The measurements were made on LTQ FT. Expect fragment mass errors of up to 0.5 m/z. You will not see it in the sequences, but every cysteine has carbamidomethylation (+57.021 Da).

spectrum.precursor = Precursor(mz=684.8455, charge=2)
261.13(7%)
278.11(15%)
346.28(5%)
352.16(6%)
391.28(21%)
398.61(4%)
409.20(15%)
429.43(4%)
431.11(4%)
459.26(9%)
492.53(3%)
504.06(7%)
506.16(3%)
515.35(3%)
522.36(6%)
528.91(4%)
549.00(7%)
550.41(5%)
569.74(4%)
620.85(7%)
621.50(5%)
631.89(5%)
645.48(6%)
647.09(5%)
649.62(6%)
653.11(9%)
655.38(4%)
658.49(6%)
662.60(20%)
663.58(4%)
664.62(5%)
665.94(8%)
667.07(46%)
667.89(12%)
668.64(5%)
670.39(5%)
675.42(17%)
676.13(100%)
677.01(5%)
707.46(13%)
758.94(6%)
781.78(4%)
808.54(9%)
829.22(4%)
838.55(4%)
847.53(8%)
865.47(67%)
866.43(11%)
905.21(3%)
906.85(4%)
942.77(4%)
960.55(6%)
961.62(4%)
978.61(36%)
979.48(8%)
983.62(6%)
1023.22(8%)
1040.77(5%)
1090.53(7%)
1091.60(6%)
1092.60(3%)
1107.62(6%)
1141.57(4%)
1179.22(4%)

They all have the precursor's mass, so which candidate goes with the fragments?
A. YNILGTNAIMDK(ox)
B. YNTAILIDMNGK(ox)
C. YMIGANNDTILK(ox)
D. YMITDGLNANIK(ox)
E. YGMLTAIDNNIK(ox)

It is A, YNILGTNAIMDK(ox).

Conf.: 99%
What each peak is:
y3: 409.20
y4: 522.36
y6: 707.46
y7: 808.54
y8: 865.47
y9: 978.61
b3: 391.28
b6: 662.60
b6-NH3: 645.48
y2 or b2: 278.11
precursor-H2O²⁺: 676.13
b6 M+1: 663.58
y8 M+1: 866.43
y9 M+1: 979.48